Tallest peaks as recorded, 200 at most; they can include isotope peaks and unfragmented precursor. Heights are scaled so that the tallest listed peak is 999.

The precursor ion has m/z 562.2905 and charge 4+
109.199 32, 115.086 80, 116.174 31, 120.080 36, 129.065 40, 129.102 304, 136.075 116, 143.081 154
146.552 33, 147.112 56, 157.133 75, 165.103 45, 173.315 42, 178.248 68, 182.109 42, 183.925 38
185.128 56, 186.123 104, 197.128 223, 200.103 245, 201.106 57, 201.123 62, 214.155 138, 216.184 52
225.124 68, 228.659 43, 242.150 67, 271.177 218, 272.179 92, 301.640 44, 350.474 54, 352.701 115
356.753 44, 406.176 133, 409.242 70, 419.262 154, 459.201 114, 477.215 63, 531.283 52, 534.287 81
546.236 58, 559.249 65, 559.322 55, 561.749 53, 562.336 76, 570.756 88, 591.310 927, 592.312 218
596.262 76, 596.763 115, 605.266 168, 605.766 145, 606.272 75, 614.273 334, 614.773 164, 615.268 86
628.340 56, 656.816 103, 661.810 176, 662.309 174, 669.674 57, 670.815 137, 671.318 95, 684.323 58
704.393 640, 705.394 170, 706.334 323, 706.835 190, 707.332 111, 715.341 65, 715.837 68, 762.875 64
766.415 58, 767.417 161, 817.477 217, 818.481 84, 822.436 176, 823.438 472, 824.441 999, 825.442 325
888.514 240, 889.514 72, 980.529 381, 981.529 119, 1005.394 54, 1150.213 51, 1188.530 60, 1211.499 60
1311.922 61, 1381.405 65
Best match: QLTDGQHNYTSIALLGDSGKK, probability 90%
Formula: C96H156N28O34
Theoretical neutral mass: 2245.1339 Da
Precursor error: -0.4 ppm
Cleavages seen: 8 of 20
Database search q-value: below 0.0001
Neutral mass: 2245.133 Da
Interpreted peaks:
| m/z | ion |
|---|---|
| 129.102 | y1-H2O |
| 136.075 | Y immonium |
| 147.112 | y1 |
| 214.155 | a2 |
| 225.124 | b2-NH3 |
| 242.150 | b2 |
| 352.701 | y7^2+ |
| 409.242 | y8^2+ |
| 419.262 | y4 |
| 534.287 | y5 |
| 570.756 | b10-H2O^2+ |
| 591.310 | y6 |
| 592.312 | y6 iso1 |
| 614.273 | b11-H2O^2+ |
| 614.773 | b11-H2O^2+ iso1 |
| 670.815 | b12-H2O^2+ |
| 671.318 | b12-H2O^2+ iso1 |
| 704.393 | y7 |
| 705.394 | y7 iso1 |
| 706.334 | b13-H2O^2+ |
| 706.835 | b13-H2O^2+ iso1 |
| 707.332 | b13-H2O^2+ iso2 |
| 715.341 | b13^2+ |
| 715.837 | b13^2+ iso1 |
| 762.875 | b14-H2O^2+ |
| 817.477 | y8 |
| 818.481 | y8 iso1 |
| 888.514 | y9 |
| 889.514 | y9 iso1 |

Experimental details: Sample organism: Prevotella intermedia ATCC 25611 = DSM 20706. Sample details: strain: ATCC 25611. Digestion of the proteins employed trypsin. Analysis was carried out on Orbitrap Fusion Lumos.